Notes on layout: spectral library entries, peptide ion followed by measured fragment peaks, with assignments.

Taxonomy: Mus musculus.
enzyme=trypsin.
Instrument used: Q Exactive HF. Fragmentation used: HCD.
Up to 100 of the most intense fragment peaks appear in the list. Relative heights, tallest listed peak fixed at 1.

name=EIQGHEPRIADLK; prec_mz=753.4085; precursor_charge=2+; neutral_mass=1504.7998
idx	M/Z	Int.	assignment
1	744.399	1.00	prec-H2O 2+
2	812.501	0.63	y7
3	260.197	0.62	y2
4	1246.624	0.59	b11
5	623.820	0.47	b11 2+
6	147.113	0.47	y1
7	1135.621	0.35	y10
8	129.103	0.29	y1-H2O
9	215.139	0.26	a2
10	614.807	0.26	b11-H2O 2+
11	941.541	0.24	y8
12	743.892	0.23
13	130.087	0.21	y1-NH3
14	694.311	0.21	b6
15	632.347	0.21	y11 2+
16	689.377	0.18
17	568.312	0.17	y10 2+
18	101.071	0.17	imm. Q
19	680.360	0.16	b12 2+
20	735.398	0.14
21	1359.677	0.14	b12
22	903.391	0.14
23	1078.599	0.13	y9
24	1229.601	0.12	b11-NH3
25	676.303	0.12	b6-H2O
26	1154.562	0.12
27	623.338	0.11	y11-H2O 2+
28	565.273	0.11	b5
29	735.889	0.11
30	1228.606	0.11	b11-H2O
31	745.380	0.11
32	214.265	0.11
33	110.072	0.09	imm. H
34	553.310	0.09	internal PRIAD
35	539.806	0.09	y9 2+
36	1263.678	0.09	y11
37	625.346	0.08
38	1259.563	0.08
39	689.862	0.08
40	537.279	0.08	a5
41	547.265	0.07	b5-H2O
42	243.134	0.07	b2
43	688.885	0.07	y12 2+
44	577.773	0.07
45	225.124	0.07	b2-H2O
46	1330.648	0.07
47	136.076	0.04
48	519.274	0.04
49	246.181	0.04
50	1358.650	0.04
51	1004.488	0.04
52	671.853	0.04	b12-NH3 2+
53	640.283	0.04
54	671.349	0.04	b12-H2O 2+
55	323.208	0.04
56	1117.578	0.04
57	684.408	0.04
58	619.815	0.04
59	197.128	0.04
60	812.872	0.04
61	1156.571	0.03
62	494.238	0.03
63	1079.579	0.03
64	375.227	0.03	y3
65	333.212	0.03
66	794.493	0.03	y7-H2O
67	217.137	0.03
68	1174.576	0.03
69	1007.507	0.03
70	1144.543	0.03
71	987.473	0.03
72	1172.535	0.03
73	542.249	0.03
74	218.150	0.03
75	371.191	0.03	b3
76	1242.547	0.03
77	1101.512	0.03
78	442.267	0.03
79	602.351	0.03
80	1211.606	0.03
81	579.271	0.03
82	551.255	0.03
83	101.108	0.03	imm. K
84	679.870	0.03	y12-H2O 2+
85	1331.616	0.02
86	557.786	0.02	b10-NH3 2+
87	1241.557	0.02
88	876.439	0.02
89	186.088	0.02	internal QG
90	559.289	0.02
91	648.322	0.02
92	1342.734	0.02
93	102.055	0.02	a1
94	578.791	0.02
95	171.113	0.02
96	782.353	0.02
97	410.201	0.02	b4-H2O
98	216.927	0.02
99	258.143	0.02
100	747.383	0.02
Reliability: very strong

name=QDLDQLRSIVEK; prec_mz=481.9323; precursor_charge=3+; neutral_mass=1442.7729
idx	M/Z	Int.	assignment
1	544.310	1.00	y9 2+
2	147.113	0.89	y1
3	475.929	0.77	prec-H2O 3+
4	129.102	0.67	y1-H2O
5	130.086	0.67	y1-NH3
6	120.081	0.53
7	486.797	0.45	y8 2+
8	618.340	0.45
9	600.851	0.44	y10 2+
10	245.128	0.44
11	850.470	0.40
12	258.145	0.36	y2-H2O
13	101.071	0.30	a1
14	526.280	0.28	b9-H2O 2+
15	276.155	0.28	y2
16	201.123	0.27	internal SI
17	136.076	0.25
18	217.134	0.25
19	640.338	0.24	b11-H2O 2+
20	102.055	0.23	imm. E
21	575.816	0.22	b10-H2O 2+
22	478.286	0.21	y8-NH3 2+
23	173.129	0.20	internal SI-CO
24	658.366	0.20	y11 2+
25	542.267	0.19
26	181.061	0.19
27	941.505	0.19
28	763.441	0.18
29	422.766	0.17	y7 2+
30	207.113	0.17
31	512.284	0.17
32	229.118	0.16	internal DL
33	240.134	0.15
34	227.066	0.15	b2-NH3
35	469.739	0.14	b8-H2O 2+
36	717.415	0.14
37	826.490	0.14
38	110.072	0.14
39	454.191	0.14	b4-H2O
40	812.465	0.13
41	244.092	0.13	b2
42	375.226	0.13	y3
43	718.403	0.12
44	271.143	0.12
45	575.335	0.11	y5
46	226.083	0.11	b2-H2O
47	655.354	0.11
48	366.224	0.11	y6 2+
49	535.798	0.11	y9-NH3 2+
50	713.402	0.10
51	199.072	0.10
52	198.087	0.10
53	864.479	0.09
54	389.241	0.09
55	1054.588	0.09
56	649.330	0.09
57	130.066	0.08	y2-NH3 2+
58	833.451	0.08
59	697.439	0.08
60	535.300	0.08	y9-H2O 2+
61	579.758	0.08
62	714.393	0.08
63	498.227	0.08
64	344.198	0.08
65	340.151	0.07	b3-NH3
66	312.156	0.07
67	925.541	0.07
68	294.146	0.07
69	665.374	0.07
70	199.180	0.07
71	455.182	0.07	b4-NH3
72	200.139	0.07
73	1052.546	0.07	b9-NH3
74	155.082	0.07
75	698.425	0.07
76	183.149	0.06
77	549.303	0.06
78	374.240	0.06
79	235.108	0.06
80	939.455	0.06	b8-NH3
81	469.926	0.06
82	339.167	0.06	b3-H2O
83	104.053	0.06
84	729.452	0.06
85	1051.558	0.06	b9-H2O
86	183.113	0.06	internal SI-H2O
87	129.066	0.05
88	649.853	0.05	y11-NH3 2+
89	216.098	0.05	a2
90	1151.605	0.05	b10-NH3
91	462.238	0.05
92	924.402	0.05
93	768.439	0.05
94	187.108	0.05
95	132.102	0.05
96	525.790	0.05
97	260.196	0.05
98	762.421	0.05
99	1169.609	0.05
100	913.512	0.05
Reliability: very strong

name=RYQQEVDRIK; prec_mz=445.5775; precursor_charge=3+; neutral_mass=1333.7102
idx	M/Z	Int.	assignment
1	359.028	1.00
2	167.055	0.16
3	341.018	0.15
4	531.325	0.14	y4
5	630.394	0.14	y5
6	149.045	0.12
7	448.230	0.12	b3
8	576.288	0.09	b4
9	320.172	0.08	b2
10	429.089	0.08
11	129.102	0.07	y1-H2O
12	465.258	0.07
13	759.437	0.07	y6
14	147.113	0.07	y1
15	102.055	0.07	imm. E
16	130.086	0.06	y1-NH3
17	101.071	0.06	imm. Q
18	705.333	0.05	b5
19	225.043	0.05
20	439.905	0.05	prec-NH3 3+
21	538.269	0.05	b8 2+
22	434.228	0.05
23	136.075	0.04	imm. Y
24	337.197	0.04
25	315.700	0.03	y5 2+
26	110.072	0.03
27	425.219	0.03
28	416.297	0.03	y3
29	187.144	0.03
30	613.358	0.03
31	208.653	0.03	y3 2+
32	428.223	0.03
33	355.069	0.03
34	223.064	0.02
35	342.997	0.02
36	527.809	0.02
37	559.808	0.02
38	559.263	0.02	b4-NH3
39	513.315	0.02	y4-H2O
40	741.425	0.02	y6-H2O
41	254.160	0.02
42	688.304	0.02	b5-NH3
43	371.209	0.02
44	677.332	0.02	a5
45	548.295	0.02	a4
46	435.738	0.02	y7-NH3 2+
47	502.295	0.02
48	529.759	0.02	b8-NH3 2+
49	224.618	0.02	b3 2+
50	288.648	0.02	b4 2+
51	368.863	0.02
52	671.279	0.02
53	233.131	0.02
54	389.701	0.01
55	870.468	0.01	y7-NH3
Reliability: very strong

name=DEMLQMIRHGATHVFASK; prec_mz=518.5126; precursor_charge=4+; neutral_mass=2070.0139
idx	M/Z	Int.	assignment
1	120.081	1.00	imm. F
2	217.082	0.99	a2
3	820.458	0.96
4	147.113	0.81	y1
5	129.103	0.70	y1-H2O
6	189.087	0.68
7	720.362	0.65
8	299.062	0.59
9	245.077	0.59	b2
10	471.306	0.53
11	274.119	0.46
12	592.348	0.46
13	159.092	0.43
14	728.384	0.42	y13 2+ 13C
15	684.844	0.41
16	130.086	0.40	y1-NH3
17	199.071	0.39
18	332.110	0.38
19	244.166	0.38
20	104.053	0.37	imm. M
21	705.434	0.37
22	217.136	0.35
23	144.066	0.35
24	713.409	0.33
25	857.925	0.32
26	110.072	0.31	imm. H
27	727.888	0.30	y13 2+
28	464.288	0.30
29	136.076	0.30
30	130.065	0.30
31	101.071	0.28	imm. Q
32	157.134	0.28
33	575.322	0.28
34	554.249	0.27
35	791.918	0.26	y14 2+
36	565.976	0.26	y15 3+
37	181.061	0.26
38	314.098	0.26
39	260.197	0.25
40	665.352	0.25
41	398.691	0.23
42	522.609	0.20
43	185.128	0.20
44	201.124	0.19
45	102.055	0.19	imm. E
46	415.038	0.18
47	721.887	0.18
48	860.469	0.18	y8
49	452.253	0.18	y4
50	914.461	0.17
51	591.977	0.17
52	572.287	0.16
53	783.411	0.16	y14-NH3 2+
54	620.322	0.16
55	696.385	0.16
56	263.631	0.15
57	509.765	0.15
58	143.046	0.15
59	574.321	0.14
60	132.081	0.14
61	234.145	0.14	y2
62	528.283	0.14	y14 3+
63	167.056	0.14
64	302.113	0.13
65	199.180	0.13
66	662.370	0.13	y12 2+
67	455.237	0.12	internal HVFA
68	407.267	0.12
69	149.045	0.12
70	187.087	0.11
71	343.209	0.11
72	242.150	0.11
73	586.304	0.11
74	549.291	0.11
75	609.658	0.11	y16 3+
76	170.061	0.11
77	849.452	0.10
78	786.394	0.10
79	305.182	0.10	y3
80	843.446	0.10	y8-NH3
81	226.156	0.10
82	485.932	0.10
83	522.289	0.09
84	599.366	0.09
85	376.117	0.09	b3
86	790.456	0.09
87	284.102	0.09
88	172.116	0.09
89	848.467	0.09	y15 2+
90	502.782	0.09
91	583.815	0.09
92	334.173	0.08
93	245.132	0.08
94	277.630	0.08
95	147.077	0.08
96	236.156	0.08
97	185.165	0.08
98	676.342	0.08
99	1033.478	0.08
100	171.077	0.08
Reliability: very strong

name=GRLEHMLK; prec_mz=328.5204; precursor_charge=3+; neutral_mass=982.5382
idx	M/Z	Int.	assignment
1	173.128	1.00
2	159.113	0.72
3	120.081	0.66
4	110.072	0.57	imm. H
5	147.113	0.50	y1
6	129.102	0.49	y1-H2O
7	597.301	0.47
8	174.992	0.37
9	130.086	0.36	y1-NH3
10	136.076	0.34
11	283.163	0.28
12	297.161	0.22	b5 2+
13	104.053	0.19	imm. M
14	392.202	0.18
15	593.317	0.18	b5
16	176.990	0.16
17	187.108	0.15
18	260.197	0.15	y2
19	456.256	0.14	b4
20	119.050	0.12
21	469.202	0.12
22	696.367	0.10	a6
23	128.107	0.09
24	303.146	0.09
25	507.229	0.09
26	201.124	0.05
27	214.868	0.05
28	114.092	0.05
29	146.063	0.05
30	348.688	0.04
31	359.267	0.04
32	320.173	0.04
33	217.137	0.04
34	214.889	0.04
35	580.274	0.04
36	102.056	0.04	imm. E
37	147.044	0.04
38	399.196	0.04
39	251.151	0.04
40	391.239	0.04	y3
41	197.105	0.04	b2-NH3
42	783.406	0.03
43	173.075	0.03
44	252.998	0.03
45	418.245	0.03
46	601.272	0.03
47	579.289	0.03
48	214.129	0.03	b2
49	138.066	0.03
50	353.231	0.03
51	451.196	0.03
52	253.094	0.03
53	143.119	0.03
54	145.079	0.03
55	157.109	0.03
56	262.141	0.03
57	223.107	0.03
58	486.239	0.03
59	362.685	0.03	b6 2+
60	129.112	0.03	imm. R
61	724.357	0.03	b6
62	437.138	0.03
63	269.107	0.03
64	299.220	0.03	a3
65	223.155	0.03
66	581.299	0.02
67	250.998	0.02
68	196.120	0.02	y3 2+
69	293.166	0.02
70	128.974	0.02
71	595.289	0.02
72	161.933	0.02
Reliability: very strong